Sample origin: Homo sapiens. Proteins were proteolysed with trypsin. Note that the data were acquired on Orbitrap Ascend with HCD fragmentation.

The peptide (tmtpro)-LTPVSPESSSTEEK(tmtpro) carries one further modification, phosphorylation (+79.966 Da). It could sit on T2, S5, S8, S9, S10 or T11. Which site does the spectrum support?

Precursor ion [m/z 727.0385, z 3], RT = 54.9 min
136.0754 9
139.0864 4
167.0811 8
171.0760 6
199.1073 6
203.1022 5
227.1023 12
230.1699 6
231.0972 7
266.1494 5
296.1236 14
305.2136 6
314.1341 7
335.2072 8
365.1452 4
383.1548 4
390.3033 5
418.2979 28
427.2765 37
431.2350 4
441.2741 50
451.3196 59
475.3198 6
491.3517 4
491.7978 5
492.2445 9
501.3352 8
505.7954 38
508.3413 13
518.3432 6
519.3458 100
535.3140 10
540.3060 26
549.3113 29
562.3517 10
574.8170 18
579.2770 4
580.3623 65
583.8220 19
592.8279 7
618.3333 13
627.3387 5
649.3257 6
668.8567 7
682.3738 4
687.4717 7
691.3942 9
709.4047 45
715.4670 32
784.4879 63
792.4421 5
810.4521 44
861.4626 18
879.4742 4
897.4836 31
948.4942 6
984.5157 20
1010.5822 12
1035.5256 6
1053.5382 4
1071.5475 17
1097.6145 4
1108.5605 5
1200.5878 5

The site is S5, and the peptide is written (tmtpro)-LTPVS(ph)PESSSTEEK(tmtpro). For b2 at 519.3458 and b4 at 715.4670, S5 gives a match and placement on T2 gives none. Ion(s) y9^2 at 649.3257, y7 at 1071.5475 and b7 at 1108.5605: match for S5, no match for S8. The modification must be on S5, not on S9, to fit y9^2 at 649.3257, y6 at 984.5157 and y7 at 1071.5475.

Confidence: 99%
Peak annotations: {"199.1073": "int(TP)", "203.1022": "int(TE-CO)", "227.1023": "int(PE)", "231.0972": "int(TE)", "296.1236": "int(PES-H2O)", "305.2136": "tag ion", "314.1341": "int(PES)", "390.3033": "a1", "418.2979": "b1", "451.3196": "y1", "491.3517": "a2", "501.3352": "b2-H2O", "519.3458": "b2", "562.3517": "y2-H2O", "580.3623": "y2", "649.3257": "y9^2", "687.4717": "a4", "691.3942": "y3-H2O", "709.4047": "y3", "715.4670": "b4", "784.4879": "b5-H3PO4", "792.4421": "y4-H2O", "810.4521": "y4", "879.4742": "y5-H2O", "897.4836": "y5", "984.5157": "y6", "1010.5822": "b7-H3PO4", "1053.5382": "y7-H2O", "1071.5475": "y7", "1097.6145": "b8-H3PO4", "1108.5605": "b7", "1200.5878": "y8"}